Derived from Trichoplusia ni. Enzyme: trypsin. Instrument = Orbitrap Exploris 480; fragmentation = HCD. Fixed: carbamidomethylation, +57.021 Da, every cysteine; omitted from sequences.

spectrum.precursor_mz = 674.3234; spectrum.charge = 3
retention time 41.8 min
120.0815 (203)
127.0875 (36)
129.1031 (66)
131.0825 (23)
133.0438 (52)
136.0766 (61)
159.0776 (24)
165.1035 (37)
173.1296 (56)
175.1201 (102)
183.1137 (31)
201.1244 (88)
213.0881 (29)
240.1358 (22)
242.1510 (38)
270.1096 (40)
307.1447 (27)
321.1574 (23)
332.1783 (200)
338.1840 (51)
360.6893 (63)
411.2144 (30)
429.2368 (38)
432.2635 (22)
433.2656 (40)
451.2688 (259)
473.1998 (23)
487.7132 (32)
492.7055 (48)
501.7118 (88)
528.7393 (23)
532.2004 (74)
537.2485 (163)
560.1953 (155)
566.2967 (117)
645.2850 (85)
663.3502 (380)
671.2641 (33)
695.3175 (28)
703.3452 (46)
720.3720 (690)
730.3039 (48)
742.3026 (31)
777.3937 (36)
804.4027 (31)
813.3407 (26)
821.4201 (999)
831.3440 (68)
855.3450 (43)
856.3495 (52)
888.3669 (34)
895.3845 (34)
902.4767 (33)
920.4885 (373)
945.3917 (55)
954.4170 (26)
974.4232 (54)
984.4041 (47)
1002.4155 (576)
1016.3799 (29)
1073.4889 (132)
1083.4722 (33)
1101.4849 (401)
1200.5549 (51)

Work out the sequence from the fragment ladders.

Precursor m/z = 674.3234, charge = 3+, neutral mass = 2019.948 Da.

In the y series, reading runs from the C-terminus and begins at water plus a proton (19.018):
y1 175.1201: +156.1023 = R
y2 338.1840: +163.0639 = Y
y3 451.2688: +113.0848 = L/I
y4 566.2967: +115.0279 = D
y5 663.3502: +97.0535 = P
y6 720.3720: +57.0218 = G
y7 821.4201: +101.0481 = T
y8 920.4885: +99.0684 = V
Gap from the last y ion to MH+: 1100.47 = an unread stretch

Here is the b series, read from the N-terminus and starting from a proton (1.007):
b(n) 560.1953: +559.1880 = an unread stretch
b(n) 730.3039: +170.1086 = a gap that may be A + V, or G + L/I (this step gives no order)
b(n) 831.3440: +101.0401 = T
b(n) 888.3669: +57.0229 = G
b(n) 945.3917: +57.0248 = G
b(n) 1002.4155: +57.0238 = G
b(n) 1101.4849: +99.0694 = V
b(n) 1200.5549: +99.0700 = V

From these steps alone: <559.1880><170.1086>TGGGVVTGPDLYR. I and L are not distinguished.

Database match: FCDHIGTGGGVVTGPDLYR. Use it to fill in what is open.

- FC(cam)DH: calculated 559.185, observed 559.1880
- IG: calculated 170.106, observed 170.1086
Peptide mass: 2019.947 Da (calculated).

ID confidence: 99%
Interpreted peaks:
* 120.08 = immonium F
* 131.08 = internal GT-CO
* 133.04 = immonium C(cam)
* 136.08 = immonium Y
* 159.08 = internal GT
* 173.13 = internal VT-CO
* 175.12 = y1+
* 183.11 = internal VT-H2O
* 201.12 = internal VT
* 213.09 = internal PD
* 270.11 = internal GPD
* 321.16 = y2-NH3+
* 332.18 = y5++
* 338.18 = y2+
* 360.69 = y6++
* 411.21 = y7++
* 451.27 = y3+
* 473.20 = b9++
* 492.71 = b10-H2O++
* 501.71 = b10++
* 532.20 = a4+
* 560.20 = b4+
* 566.30 = y4+
* 663.35 = y5+
* 703.35 = y6-NH3+
* 720.37 = y6+
* 730.30 = b6+
* 813.34 = b7-H2O+
* 821.42 = y7+
* 831.34 = b7+
* 888.37 = b8+
* 902.48 = y8-H2O+
* 920.49 = y8+
* 945.39 = b9+
* 974.42 = a10+
* 984.40 = b10-H2O+
* 1002.42 = b10+
* 1073.49 = a11+
* 1083.47 = b11-H2O+
* 1101.48 = b11+
* 1200.55 = b12+